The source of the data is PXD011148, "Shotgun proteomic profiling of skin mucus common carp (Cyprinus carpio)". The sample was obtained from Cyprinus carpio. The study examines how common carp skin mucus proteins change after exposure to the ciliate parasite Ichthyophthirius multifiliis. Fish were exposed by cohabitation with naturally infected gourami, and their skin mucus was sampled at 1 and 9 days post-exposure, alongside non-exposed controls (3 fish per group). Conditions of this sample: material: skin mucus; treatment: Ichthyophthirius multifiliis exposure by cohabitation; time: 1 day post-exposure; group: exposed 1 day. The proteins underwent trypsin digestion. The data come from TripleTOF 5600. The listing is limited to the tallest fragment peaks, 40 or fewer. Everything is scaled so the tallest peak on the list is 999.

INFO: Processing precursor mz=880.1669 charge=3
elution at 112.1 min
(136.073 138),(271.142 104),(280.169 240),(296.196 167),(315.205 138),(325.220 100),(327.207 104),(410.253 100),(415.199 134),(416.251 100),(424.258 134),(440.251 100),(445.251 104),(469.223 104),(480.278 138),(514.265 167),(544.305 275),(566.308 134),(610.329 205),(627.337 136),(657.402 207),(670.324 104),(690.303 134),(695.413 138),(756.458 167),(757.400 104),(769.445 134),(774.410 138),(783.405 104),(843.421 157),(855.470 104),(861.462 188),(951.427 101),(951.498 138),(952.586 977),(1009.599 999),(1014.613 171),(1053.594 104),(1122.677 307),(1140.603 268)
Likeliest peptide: ATAGNVLFSPLSISSALGPVVLGATPAK 90%
Elemental formula: C120H200N30O36
Matched intensity: 65%
Bond coverage: 13 of 27
From protein: Serpin domain-containing protein (A0A8C1SV71)
Protein positions: 23-50
Species: Cyprinus carpio
Matched peaks:
int(GNV)	271.142
int(PVV)	296.196
y3	315.205
b5	415.199
y4	416.251
b6	514.265
y6	544.305
b7-NH3	610.329
b7	627.337
y7	657.402
y8	756.458
b8-NH3	757.400
b8	774.410
b9-H2O	843.421
b9	861.462
y10	952.586
y11	1009.599
y12	1122.677
b12-H2O	1140.603